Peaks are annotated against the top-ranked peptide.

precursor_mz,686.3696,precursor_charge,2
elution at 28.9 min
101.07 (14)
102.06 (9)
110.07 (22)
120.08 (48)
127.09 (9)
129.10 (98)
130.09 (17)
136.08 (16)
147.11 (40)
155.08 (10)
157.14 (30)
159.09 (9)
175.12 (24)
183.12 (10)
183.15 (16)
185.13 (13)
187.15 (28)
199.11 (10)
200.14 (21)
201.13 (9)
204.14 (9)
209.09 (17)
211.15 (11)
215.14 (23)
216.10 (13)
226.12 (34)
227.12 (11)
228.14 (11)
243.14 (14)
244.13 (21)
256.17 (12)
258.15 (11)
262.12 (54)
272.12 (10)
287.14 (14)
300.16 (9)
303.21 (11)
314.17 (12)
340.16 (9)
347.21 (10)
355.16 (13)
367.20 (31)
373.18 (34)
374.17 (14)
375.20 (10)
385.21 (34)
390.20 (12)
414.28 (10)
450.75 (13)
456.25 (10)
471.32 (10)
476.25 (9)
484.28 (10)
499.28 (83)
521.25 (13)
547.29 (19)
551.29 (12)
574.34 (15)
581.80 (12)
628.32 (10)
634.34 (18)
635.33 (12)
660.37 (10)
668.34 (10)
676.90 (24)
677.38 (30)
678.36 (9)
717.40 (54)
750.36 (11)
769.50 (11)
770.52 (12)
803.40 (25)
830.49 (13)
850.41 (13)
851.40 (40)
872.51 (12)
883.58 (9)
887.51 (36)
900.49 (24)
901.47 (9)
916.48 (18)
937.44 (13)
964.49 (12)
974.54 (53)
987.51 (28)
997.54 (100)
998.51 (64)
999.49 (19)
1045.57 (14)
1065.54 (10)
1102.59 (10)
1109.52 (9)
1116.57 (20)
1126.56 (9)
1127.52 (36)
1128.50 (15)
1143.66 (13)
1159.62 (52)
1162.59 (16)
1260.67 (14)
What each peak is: 147.11 -> y1, 803.40 -> y7, 916.48 -> y8, 987.51 -> y9, 1116.57 -> y10, 256.17 -> b3, 385.21 -> b4, 456.25 -> b5, 129.10 -> y1-H2O, 130.09 -> y1-NH3, 367.20 -> b4-H2O, 101.07 -> imm. Q, 102.06 -> imm. E
Call: AAIEALNDGELQK
Match probability: 0.85
Modified residues: none | Molecular formula: C58H98N16O22 | Monoisotopic mass: 1370.7042 Da | Matched intensity: 17% | Cleavages seen: 5 of 12 | Precursor neutral mass: 1370.725 Da | Order not fixed by the main ion series: A1-I3, N7-Q12

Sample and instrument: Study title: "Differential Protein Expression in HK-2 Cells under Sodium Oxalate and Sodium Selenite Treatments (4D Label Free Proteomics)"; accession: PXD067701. The specimen is from Homo sapiens. Recorded for this sample: strain: HK-2; material: cells; treatment: sodium oxalate. The sample was digested using trypsin. Measured on Q Exactive (HCD).